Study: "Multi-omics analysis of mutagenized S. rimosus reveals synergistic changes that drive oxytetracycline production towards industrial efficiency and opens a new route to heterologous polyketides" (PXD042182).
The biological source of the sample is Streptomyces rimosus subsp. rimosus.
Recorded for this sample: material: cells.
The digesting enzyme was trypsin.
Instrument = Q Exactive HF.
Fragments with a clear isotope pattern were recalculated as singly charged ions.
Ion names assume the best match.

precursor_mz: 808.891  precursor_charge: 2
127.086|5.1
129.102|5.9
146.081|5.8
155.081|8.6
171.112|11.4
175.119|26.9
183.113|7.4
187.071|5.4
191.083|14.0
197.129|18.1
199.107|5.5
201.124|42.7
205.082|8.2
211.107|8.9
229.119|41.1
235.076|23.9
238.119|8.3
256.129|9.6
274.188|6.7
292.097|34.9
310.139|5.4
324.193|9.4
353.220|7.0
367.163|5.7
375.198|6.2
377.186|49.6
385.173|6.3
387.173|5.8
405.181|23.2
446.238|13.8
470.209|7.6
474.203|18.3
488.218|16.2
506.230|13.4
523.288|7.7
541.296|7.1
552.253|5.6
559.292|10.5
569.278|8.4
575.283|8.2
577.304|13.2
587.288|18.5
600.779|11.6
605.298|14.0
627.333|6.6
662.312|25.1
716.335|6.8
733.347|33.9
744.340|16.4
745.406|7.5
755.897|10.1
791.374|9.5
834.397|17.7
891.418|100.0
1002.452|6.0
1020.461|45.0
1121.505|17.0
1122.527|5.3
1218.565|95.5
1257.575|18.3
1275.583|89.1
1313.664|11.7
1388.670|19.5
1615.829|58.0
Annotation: 127.086: GP-CO internal, 155.081: GP internal, 171.112: LG internal, 175.119: y1, 187.071: EG internal, 199.107: PT internal, 201.124: a2, 211.107: b2-H2O, 229.119: b2, 238.119: GPT-H2O internal, 256.129: GPT internal, 324.193: b3-H2O, 375.198: y3, 385.173: GPTE internal, 446.238: y4, 552.253: y11-H2O++, 575.283: y5, 600.779: y12-H2O++, 662.312: y6, 733.347: y7, 834.397: y8, 891.418: y9, 1002.452: y10-H2O, 1020.461: y10, 1121.505: y11, 1218.565: y12, 1257.575: y13-H2O, 1275.583: y13, 1388.670: y14
Candidate peptides:
1. EVLGPTEGTASEAAER (0.99)
Formula: C66H109N19O28
Theoretical neutral mass: 1615.7689 Da
Share of listed intensity explained: 59%
Cleavages seen: 13 of 15
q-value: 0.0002
Protein: SMODS and SLOG-associating 2TM effector domain-containing protein (SRIMR7_20950, A0ABY3Z3C4)
Protein positions: 91-106
Organism: Streptomyces rimosus
Residues whose order the peaks leave open: E1-V2, A14-E15